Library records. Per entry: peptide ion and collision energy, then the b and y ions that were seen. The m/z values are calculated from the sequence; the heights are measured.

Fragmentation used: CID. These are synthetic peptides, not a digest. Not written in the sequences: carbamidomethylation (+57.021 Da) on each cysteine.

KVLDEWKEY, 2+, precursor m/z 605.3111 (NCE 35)
182.081: 51 "y1", 228.171: 59 "b2", 293.166: 436 "b5^2+", 311.124: 81 "y2", 313.153: 13 "y4^2+",
341.255: 72 "b3", 386.205: 8 "b6^2+", 435.187: 4 "y6^2+", 439.219: 223 "y3", 450.253: 31 "b7^2+",
456.282: 401 "b4", 514.774: 999 "b8^2+", 541.264: 15 "y8^2+", 585.324: 197 "b5", 625.298: 288 "y4",
754.341: 455 "y5", 771.404: 364 "b6", 869.368: 248 "y6", 899.499: 918 "b7", 982.452: 665 "y7",
1028.541: 66 "b8", 1081.520: 425 "y8"

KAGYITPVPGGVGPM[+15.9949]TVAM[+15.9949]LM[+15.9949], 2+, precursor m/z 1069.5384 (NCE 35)
420.224: 17 "b4", 426.173: 29 "y3", 497.210: 77 "y4", 521.290: 5 "b11^2+", 533.308: 123 "b5",
596.278: 17 "y5", 599.335: 7 "b13^2+", 634.356: 195 "b6", 697.326: 15 "y6", 721.379: 9 "b15^2+",
731.409: 15 "b7", 821.437: 15 "b17^2+", 830.477: 999 "b8", 844.361: 8 "y7", 856.956: 29 "b18^2+",
927.530: 26 "b9", 930.473: 135 "b19^2+", 941.414: 74 "y8", 984.551: 35 "b10", 987.015: 313 "b20^2+",
998.436: 260 "y9", 1041.573: 80 "b11", 1097.504: 18 "y10", 1140.641: 343 "b12", 1154.525: 33 "y11",
1197.663: 75 "b13", 1211.547: 13 "y12", 1294.715: 7 "b14", 1308.600: 996 "y13", 1407.668: 13 "y14",
1441.751: 50 "b15", 1504.721: 248 "y15", 1542.798: 26 "b16", 1605.769: 124 "y16", 1641.867: 175 "b17",
1712.904: 83 "b18", 1718.853: 12 "y17", 1859.939: 21 "b19", 1938.937: 1 "y19"

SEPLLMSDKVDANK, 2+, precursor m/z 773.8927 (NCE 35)
217.082: 1 "b2", 261.156: 9 "y2", 314.135: 12 "b3", 332.193: 48 "y3", 395.209: 1 "y7^2+",
427.219: 31 "b4", 438.725: 1 "y8^2+", 447.220: 34 "y4", 501.252: 1 "b9^2+", 504.245: 9 "y9^2+",
540.303: 46 "b5", 546.288: 22 "y5", 550.786: 1 "b10^2+", 560.787: 52 "y10^2+", 608.300: 5 "b11^2+",
617.329: 13 "y11^2+", 643.818: 9 "b12^2+", 665.855: 999 "y12^2+", 671.343: 27 "b6", 674.383: 73 "y6",
700.840: 5 "b13^2+", 730.377: 18 "y13^2+", 758.375: 14 "b7", 789.410: 38 "y7", 873.402: 15 "b8",
876.442: 158 "y8", 1001.497: 7 "b9", 1007.483: 237 "y9", 1100.566: 35 "b10", 1120.567: 104 "y10",
1215.593: 81 "b11", 1233.651: 12 "y11", 1286.630: 20 "b12", 1330.703: 39 "y12", 1400.673: 18 "b13"